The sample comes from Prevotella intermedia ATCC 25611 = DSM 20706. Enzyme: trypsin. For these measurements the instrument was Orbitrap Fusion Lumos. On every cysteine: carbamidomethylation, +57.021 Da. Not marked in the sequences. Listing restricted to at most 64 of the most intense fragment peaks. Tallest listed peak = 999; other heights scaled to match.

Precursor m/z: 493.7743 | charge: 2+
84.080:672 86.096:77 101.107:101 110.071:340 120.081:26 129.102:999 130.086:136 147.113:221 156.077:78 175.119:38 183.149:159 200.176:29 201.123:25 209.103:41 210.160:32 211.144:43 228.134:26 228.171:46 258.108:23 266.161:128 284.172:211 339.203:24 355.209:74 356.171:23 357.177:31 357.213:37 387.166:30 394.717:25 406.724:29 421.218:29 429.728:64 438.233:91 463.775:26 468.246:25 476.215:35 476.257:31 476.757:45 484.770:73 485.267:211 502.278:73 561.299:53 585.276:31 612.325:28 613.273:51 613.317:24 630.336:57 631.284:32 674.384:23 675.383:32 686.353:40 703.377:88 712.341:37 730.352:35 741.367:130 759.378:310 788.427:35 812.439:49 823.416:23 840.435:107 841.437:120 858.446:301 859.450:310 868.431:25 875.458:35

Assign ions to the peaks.
147.113 y1, 284.172 y2, 355.209 y3, 502.278 y4, 630.336 y5, 759.378 y6, 858.446 y7, 429.728 y7 2+, 228.171 b2, 357.213 b3, 485.267 b4, 703.377 b6, 840.435 b7, 129.102 y1-H2O, 130.086 y1-NH3, 266.161 y2-H2O, 741.367 y6-H2O, 421.218 y7-NH3 2+, 210.160 b2-H2O, 211.144 b2-NH3, 339.203 b3-H2O, 468.246 b4-NH3, 686.353 b6-NH3, 823.416 b7-NH3, 101.107 a1, 200.176 a2, 675.383 a6, 812.439 a7, 484.770 precursor-H2O 2+, 209.103 internal AH, 258.108 internal EQ, 356.171 internal FAH, 357.177 internal VEQ, 476.215 internal EQFA, 84.080 imm(K-NH3), 110.071 imm(H), 120.081 imm(F), 859.450 y7 isotope

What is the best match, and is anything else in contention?
KVEQFAHK (prob. 0.99)

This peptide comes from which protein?
OsmC family peroxiredoxin (CTI18_10900, A0A0T7APB1), residues 108 to 115; it is shared, with other genes numbering 8.